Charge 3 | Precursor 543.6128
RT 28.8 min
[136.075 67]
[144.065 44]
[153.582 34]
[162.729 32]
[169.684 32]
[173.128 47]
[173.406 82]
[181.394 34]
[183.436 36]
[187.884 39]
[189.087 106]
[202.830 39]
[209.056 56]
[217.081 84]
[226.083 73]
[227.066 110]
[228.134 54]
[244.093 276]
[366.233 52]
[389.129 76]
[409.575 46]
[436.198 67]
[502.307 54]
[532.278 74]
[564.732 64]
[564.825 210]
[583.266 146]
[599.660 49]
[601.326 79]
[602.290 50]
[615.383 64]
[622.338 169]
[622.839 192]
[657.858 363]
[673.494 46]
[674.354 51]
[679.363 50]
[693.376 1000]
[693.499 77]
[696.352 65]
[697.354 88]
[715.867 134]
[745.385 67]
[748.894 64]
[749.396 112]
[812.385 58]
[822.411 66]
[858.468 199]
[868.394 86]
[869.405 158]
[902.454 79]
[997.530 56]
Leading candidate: DQAAN(deam)ERLDILNQK
Confidence: fairly confident
Close rivals: none
Modified residues: deamidation on N5; Molecular formula: C67H113N21O26; Calculated monoisotopic mass: 1627.8166 Da; Precursor error: +0.0 ppm; Intensity explained: 49%; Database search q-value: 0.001; Protein: Fumarate reductase iron-sulfur subunit (sdhB, A0A0D8FTF3); Location: 197-210; Taxon: Ferrimicrobium acidiphilum; Neutral mass: 1627.817 Da
Fragment assignments:
615.383  y5
564.825  y9(2+)
622.338  y10(2+)
657.858  y11(2+)
693.376  y12(2+)
244.093  b2
748.894  y13-17(2+)
226.083  b2-18
227.066  b2-17
228.134  internal-LN
622.839  y10(2+) M+1
749.396  y13-17(2+) M+1

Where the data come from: Origin (species): Ferrimicrobium acidiphilum DSM 19497. Sample conditions: strain: DSM 19497; material: cells. The proteins underwent trypsin digestion. MS/MS on Orbitrap Fusion, fragmentation by HCD.